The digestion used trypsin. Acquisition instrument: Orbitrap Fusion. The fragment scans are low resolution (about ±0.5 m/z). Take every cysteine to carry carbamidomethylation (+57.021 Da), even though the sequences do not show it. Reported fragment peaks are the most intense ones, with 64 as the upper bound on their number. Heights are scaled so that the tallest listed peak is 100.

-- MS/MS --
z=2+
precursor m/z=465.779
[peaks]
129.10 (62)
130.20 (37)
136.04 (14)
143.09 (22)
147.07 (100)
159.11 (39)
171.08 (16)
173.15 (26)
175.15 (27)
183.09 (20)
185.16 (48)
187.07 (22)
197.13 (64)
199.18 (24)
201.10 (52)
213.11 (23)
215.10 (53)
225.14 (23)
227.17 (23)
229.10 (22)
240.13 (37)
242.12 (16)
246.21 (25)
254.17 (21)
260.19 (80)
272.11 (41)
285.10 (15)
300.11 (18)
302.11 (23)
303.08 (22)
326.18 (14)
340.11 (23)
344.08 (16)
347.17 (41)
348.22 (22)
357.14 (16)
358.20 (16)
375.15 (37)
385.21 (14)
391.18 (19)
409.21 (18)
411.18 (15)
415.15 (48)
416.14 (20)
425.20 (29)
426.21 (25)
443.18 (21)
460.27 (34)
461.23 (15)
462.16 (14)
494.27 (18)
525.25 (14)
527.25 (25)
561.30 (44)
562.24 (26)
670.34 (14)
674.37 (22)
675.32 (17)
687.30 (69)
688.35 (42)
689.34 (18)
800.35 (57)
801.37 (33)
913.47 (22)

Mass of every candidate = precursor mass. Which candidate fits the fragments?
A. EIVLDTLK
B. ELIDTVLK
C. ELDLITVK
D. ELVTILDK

ELDLITVK, listed as C.

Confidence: near certain, 99%
What each peak is: 147.07 y1, 129.10 y1-H2O, 215.10 a2, 688.35 y6, 347.17 y3, 460.27 y4, 246.21 y2, 340.11 b3-H2O, 225.14 b2-H2O, 229.10 y2-NH3, 443.18 a4 or y4-NH3, 689.34 y6 isotope, 358.20 b3, 670.34 y6-H2O